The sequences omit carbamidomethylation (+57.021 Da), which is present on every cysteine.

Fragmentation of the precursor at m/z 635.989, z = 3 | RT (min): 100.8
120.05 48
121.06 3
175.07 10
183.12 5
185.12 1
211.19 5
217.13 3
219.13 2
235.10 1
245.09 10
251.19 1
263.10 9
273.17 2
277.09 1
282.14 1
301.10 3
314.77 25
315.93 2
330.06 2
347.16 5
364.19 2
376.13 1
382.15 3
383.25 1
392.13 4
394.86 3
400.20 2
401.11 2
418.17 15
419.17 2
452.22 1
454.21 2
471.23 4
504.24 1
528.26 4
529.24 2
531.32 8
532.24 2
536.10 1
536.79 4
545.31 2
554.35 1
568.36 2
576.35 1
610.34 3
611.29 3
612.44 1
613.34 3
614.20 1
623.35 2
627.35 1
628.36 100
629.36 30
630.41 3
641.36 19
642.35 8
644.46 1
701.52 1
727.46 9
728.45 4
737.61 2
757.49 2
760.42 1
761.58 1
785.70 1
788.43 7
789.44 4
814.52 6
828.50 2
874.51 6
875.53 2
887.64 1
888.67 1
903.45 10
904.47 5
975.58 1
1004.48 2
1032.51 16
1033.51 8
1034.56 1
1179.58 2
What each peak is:
175.07	y1+
347.16	y3+
418.17	y4+
531.32	y5+
628.36	y6+
314.77	y6++
727.46	y7+
364.19	y7++
874.51	y8+
301.10	b2+
471.23	b4+
528.26	b5+
641.36	b6+
788.43	b7+
394.86	b7++
903.45	b8+
1032.51	b9+
1179.58	b10+
610.34	y6-H2O+
382.15	b3-H2O+
613.34	a6+
120.05	Imm-F
419.17	y4+ isotope
529.24	b5+ isotope
532.24	y5+ isotope
629.36	y6+ isotope
642.35	b6+ isotope
728.45	y7+ isotope
789.44	b7+ isotope
875.53	y8+ isotope
904.47	b8+ isotope
1033.51	b9+ isotope
Interpretation: HYVAGLFDEFVPLAGDR
P(correct): 0.99
Close rivals: none in contention
Mods: none
Formula: C89H128N22O25
Calculated mass: 1904.9421 Da
Share of listed intensity explained: 77%
Protein match: Acetyl-coenzyme A carboxylase carboxyl transferase subunit alpha (accA, A0A7Y7URC0)
Position in protein: 74-90
Residues whose order the peaks leave open: H1-Y2, V3-A4, G15-D16

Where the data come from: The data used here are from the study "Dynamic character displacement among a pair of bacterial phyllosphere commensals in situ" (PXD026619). The study's record names Rhizobium sp. Leaf68 and Sphingomonas sp. Leaf257. The protease here was trypsin. The spectra come from Orbitrap Fusion, and fragmentation was by HCD. MS2 resolution: low (0.5 m/z tolerance).